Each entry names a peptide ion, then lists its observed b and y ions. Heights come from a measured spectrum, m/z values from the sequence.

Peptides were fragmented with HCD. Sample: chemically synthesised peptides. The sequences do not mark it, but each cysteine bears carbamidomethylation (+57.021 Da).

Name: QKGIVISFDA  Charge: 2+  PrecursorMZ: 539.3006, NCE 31
205.082 <100> = y_2
257.161 <5> = b_2
314.182 <5> = b_3
352.150 <19> = y_3
427.266 <10> = b_4
439.182 <11> = y_4
494.777 <3> = b_9^2+
526.335 <21> = b_5
552.266 <6> = y_5
639.419 <20> = b_6
726.451 <20> = b_7
873.519 <8> = b_8

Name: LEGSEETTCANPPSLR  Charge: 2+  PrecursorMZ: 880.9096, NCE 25
175.119 <4> = y_1
243.134 <6> = b_2
288.203 <2> = y_2
300.155 <3> = b_3
375.235 <2> = y_3
387.187 <3> = b_4
472.288 <10> = y_4
516.230 <3> = b_5
569.341 <100> = y_5
645.273 <5> = b_6
683.383 <16> = y_6
746.320 <4> = b_7
754.421 <10> = y_7
759.846 <6> = y_14^2+
824.368 <2> = y_15^2+
847.368 <2> = b_8
914.451 <14> = y_8
1007.399 <2> = b_9
1015.499 <16> = y_9
1078.436 <4> = b_10
1116.547 <16> = y_10
1192.479 <17> = b_11
1245.589 <10> = y_11
1289.531 <1> = b_12
1374.632 <4> = y_12
1461.664 <1> = y_13
1518.685 <5> = y_14

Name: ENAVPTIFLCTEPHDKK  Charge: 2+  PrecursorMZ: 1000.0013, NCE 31
147.113 <1> = y_1
244.093 <18> = b_2
275.208 <7> = y_2
315.130 <100> = b_3
390.235 <3> = y_3
414.198 <17> = b_4
624.346 <27> = y_5
694.356 <4> = y_11^2+
725.383 <1> = b_7
744.879 <3> = y_12^2+
753.389 <3> = y_6
793.406 <67> = y_13^2+
842.940 <6> = y_14^2+
854.437 <5> = y_7
878.459 <1> = y_15^2+
1014.467 <13> = y_8
1127.551 <12> = y_9
1274.620 <25> = y_10
1387.704 <4> = y_11
1488.752 <4> = y_12
1585.804 <77> = y_13